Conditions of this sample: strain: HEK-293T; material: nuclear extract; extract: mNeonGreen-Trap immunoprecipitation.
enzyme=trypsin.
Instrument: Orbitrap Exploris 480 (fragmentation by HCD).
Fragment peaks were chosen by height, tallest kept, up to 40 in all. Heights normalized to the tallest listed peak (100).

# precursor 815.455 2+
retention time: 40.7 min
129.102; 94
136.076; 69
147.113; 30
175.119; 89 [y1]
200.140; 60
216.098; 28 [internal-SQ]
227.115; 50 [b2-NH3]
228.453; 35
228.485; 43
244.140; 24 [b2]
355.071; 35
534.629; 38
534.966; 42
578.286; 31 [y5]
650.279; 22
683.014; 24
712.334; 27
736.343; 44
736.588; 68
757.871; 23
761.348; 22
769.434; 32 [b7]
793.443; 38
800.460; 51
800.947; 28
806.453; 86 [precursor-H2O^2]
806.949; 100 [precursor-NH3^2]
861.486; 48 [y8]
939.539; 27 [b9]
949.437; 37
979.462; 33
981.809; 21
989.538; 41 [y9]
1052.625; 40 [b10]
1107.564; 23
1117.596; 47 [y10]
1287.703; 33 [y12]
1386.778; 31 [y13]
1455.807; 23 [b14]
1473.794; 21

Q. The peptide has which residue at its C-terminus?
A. R, that is, arginine.

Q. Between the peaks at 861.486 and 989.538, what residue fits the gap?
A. The peaks are 128.052 apart, matching glutamine (Q) with residue mass 128.059.

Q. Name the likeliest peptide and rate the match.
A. SRVGIQQGLLSQSTR
Estimated confidence: very high
Other candidates: none found

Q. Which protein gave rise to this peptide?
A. Polymerase delta-interacting protein 3 (POLDIP3, Q9BY77), residues 32 to 46.

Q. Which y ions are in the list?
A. y1, y5, y8, y9, y10, y12 and y13.

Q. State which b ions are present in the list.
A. b2, b7, b9, b10 and b14.